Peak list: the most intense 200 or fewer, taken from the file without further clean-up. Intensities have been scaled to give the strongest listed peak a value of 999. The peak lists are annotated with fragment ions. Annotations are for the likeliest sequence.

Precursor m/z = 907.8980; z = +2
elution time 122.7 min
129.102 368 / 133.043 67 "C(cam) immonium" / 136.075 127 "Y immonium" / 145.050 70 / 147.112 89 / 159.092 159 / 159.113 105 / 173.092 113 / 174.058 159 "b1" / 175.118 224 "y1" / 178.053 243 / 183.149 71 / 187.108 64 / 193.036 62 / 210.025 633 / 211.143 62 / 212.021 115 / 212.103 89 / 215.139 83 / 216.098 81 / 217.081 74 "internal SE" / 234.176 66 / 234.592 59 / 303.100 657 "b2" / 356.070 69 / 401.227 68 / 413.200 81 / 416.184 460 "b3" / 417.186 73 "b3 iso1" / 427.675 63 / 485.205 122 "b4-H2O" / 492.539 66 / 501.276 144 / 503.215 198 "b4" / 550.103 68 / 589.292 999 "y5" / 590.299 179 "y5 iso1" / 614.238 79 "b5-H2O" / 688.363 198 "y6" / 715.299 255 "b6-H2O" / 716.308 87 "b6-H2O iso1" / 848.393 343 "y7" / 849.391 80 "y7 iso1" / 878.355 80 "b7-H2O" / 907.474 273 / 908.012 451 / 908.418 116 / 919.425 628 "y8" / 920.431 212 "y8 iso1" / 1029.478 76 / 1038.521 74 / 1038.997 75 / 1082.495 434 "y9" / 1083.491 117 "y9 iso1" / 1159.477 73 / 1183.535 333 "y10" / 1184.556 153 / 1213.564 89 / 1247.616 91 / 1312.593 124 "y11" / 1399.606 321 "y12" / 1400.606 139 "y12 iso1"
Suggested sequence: [+42.0106]-MELSETYAC[+57.0215]VPSTER - secure, 99%
Mods: acetylation on the N-terminus and carbamidomethylation on C9
Theoretical neutral mass: 1813.7863 Da
Precursor mass error: -2.6 ppm
Intensity explained: 60%
Backbone bonds with an ion: 11 of 14
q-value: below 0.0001
Observed mass: 1813.781 Da

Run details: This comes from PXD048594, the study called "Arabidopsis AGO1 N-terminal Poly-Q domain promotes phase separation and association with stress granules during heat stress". Material from Arabidopsis thaliana was analysed. Sample conditions: material: seedlings, GFP immunoprecipitate. Proteins were digested with trypsin. MS instrument: Q Exactive Plus.